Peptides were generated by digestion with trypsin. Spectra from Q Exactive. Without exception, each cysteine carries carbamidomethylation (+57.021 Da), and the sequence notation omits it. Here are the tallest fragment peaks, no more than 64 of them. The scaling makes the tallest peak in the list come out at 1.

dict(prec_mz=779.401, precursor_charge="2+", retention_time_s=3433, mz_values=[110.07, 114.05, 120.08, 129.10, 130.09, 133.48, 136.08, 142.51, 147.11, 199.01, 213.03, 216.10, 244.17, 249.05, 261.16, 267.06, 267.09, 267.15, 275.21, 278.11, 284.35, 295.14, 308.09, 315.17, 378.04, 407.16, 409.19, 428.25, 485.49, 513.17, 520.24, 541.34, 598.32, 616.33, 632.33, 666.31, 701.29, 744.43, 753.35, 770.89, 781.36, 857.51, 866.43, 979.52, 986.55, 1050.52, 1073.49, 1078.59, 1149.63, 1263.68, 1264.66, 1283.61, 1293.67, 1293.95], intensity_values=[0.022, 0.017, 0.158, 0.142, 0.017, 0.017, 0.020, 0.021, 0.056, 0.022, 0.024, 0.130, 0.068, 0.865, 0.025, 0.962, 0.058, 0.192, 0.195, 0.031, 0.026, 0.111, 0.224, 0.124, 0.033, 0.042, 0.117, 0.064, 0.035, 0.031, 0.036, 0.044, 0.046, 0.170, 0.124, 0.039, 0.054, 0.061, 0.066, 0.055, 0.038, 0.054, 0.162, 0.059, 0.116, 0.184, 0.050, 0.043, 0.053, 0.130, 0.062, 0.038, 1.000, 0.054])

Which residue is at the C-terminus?
The residue is lysine (K).

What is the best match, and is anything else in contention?
- FFNYEIKPEDKK (0.99)

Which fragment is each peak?
275.21 [y2], 267.15 [a2], 616.33 [y5], 120.08 [immonium F], 129.10 [y1-H2O], 1263.68 [y10], 632.33 [y10²⁺], 409.19 [b3], 986.55 [y8], 295.14 [b2], 744.43 [y6], 147.11 [y1], 770.89 [p-NH3²⁺], 701.29 [b5], 857.51 [y7], 1149.63 [y9], 598.32 [y5-H2O], 407.16 [internal NYE], 1283.61 [b10], 520.24 [internal NYEI], 136.08 [immonium Y], 130.09 [y1-NH3]

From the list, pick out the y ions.
y1, y2, y5, y6, y7, y8, y9 and y10.

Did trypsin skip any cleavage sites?
1 (after K11).